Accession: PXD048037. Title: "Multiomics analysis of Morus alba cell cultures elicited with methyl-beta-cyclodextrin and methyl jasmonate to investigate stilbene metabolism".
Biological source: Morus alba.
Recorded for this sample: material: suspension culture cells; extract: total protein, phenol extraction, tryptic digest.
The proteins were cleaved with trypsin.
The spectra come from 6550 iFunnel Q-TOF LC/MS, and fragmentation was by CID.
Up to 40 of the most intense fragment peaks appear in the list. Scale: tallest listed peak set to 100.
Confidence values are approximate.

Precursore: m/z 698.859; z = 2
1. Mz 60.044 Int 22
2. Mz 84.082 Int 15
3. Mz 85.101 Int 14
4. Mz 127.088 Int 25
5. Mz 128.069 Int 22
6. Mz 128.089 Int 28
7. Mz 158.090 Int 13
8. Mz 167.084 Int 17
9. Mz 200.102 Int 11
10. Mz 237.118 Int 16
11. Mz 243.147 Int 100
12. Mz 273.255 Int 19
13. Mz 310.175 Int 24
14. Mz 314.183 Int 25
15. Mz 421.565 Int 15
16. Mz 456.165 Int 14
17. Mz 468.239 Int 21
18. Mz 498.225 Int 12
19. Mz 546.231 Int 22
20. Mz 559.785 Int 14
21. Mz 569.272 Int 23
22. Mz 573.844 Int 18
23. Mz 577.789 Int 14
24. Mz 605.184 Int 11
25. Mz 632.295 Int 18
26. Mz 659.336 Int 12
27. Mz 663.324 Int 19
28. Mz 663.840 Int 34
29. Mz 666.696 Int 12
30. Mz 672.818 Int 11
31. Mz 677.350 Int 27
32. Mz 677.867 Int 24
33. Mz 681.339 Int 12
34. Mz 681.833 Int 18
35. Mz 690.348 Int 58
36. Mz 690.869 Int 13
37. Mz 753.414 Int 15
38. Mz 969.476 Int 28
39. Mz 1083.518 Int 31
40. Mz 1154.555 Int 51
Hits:
* AK(carb)ANSEATLGTYK 85%
Modified residues: carbamylation on K2
Elemental formula: C59H97N17O22
Calculated mass: 1395.6994 Da
Bond coverage: 7 of 12
Protein match: Fructose-bisphosphate aldolase (L484_013807, W9R450)
Position in protein: 326-338
Precursor neutral mass: 1395.703 Da
Residues the ladder does not order: S5-E6, A7-L9, G10-T11, Y12-K13
Peak labels: 60.044 [imm(S)], 243.147 [b2], 310.175 [y2], 314.183 [b3], 468.239 [y4], 498.225 [b5-17], 569.272 [y11-17(2+)], 577.789 [y11(2+)], 663.324 [y12(2+)], 690.348 [prec-17(2+)], 753.414 [y7], 969.476 [y9], 1083.518 [y10], 1154.555 [y11]